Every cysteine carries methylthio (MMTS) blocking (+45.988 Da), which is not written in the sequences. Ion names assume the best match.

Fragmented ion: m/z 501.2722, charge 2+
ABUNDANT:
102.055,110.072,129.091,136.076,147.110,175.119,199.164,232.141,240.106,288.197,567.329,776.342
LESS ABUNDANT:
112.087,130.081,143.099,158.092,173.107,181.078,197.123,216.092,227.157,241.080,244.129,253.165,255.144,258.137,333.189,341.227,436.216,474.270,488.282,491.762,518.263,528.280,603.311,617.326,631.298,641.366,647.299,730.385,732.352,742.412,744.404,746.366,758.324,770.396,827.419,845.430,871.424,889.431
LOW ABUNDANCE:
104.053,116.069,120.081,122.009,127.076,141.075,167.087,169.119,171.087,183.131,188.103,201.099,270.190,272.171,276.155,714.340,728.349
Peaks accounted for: [(175.119, "y(1)"), (232.141, "y(2)"), (474.270, "y(4)"), (603.311, "y(5)"), (732.352, "y(6)"), (270.190, "b(2)"), (528.280, "b(4)"), (641.366, "b(5)"), (770.396, "b(6)"), (827.419, "b(7)"), (158.092, "y(1)-NH3"), (714.340, "y(6)-H2O"), (871.424, "y(7)-NH3"), (436.216, "y(7)-NH3^2"), (253.165, "b(2)-NH3"), (742.412, "a(6)"), (102.055, "immonium E"), (112.087, "immonium R-NH3")]
Putative peptide: LREEIEGR
Reliability: confident
Molecular formula: C41H72N14O15
Bonds covered: 6 of 7
Precursor neutral mass: 1000.530 Da
Stretches of unproven order: L1-R2

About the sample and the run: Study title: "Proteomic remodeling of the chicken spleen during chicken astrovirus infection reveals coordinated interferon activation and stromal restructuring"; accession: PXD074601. The sample comes from Gallus gallus. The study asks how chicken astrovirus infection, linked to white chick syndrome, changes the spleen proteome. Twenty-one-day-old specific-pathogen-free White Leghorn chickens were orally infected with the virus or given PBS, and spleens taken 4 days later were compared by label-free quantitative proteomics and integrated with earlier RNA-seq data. The sample: strain: specific-pathogen-free White Leghorn; material: spleen; time: 4 days post-infection. The peptides result from digestion with trypsin. Acquisition instrument: Q Exactive.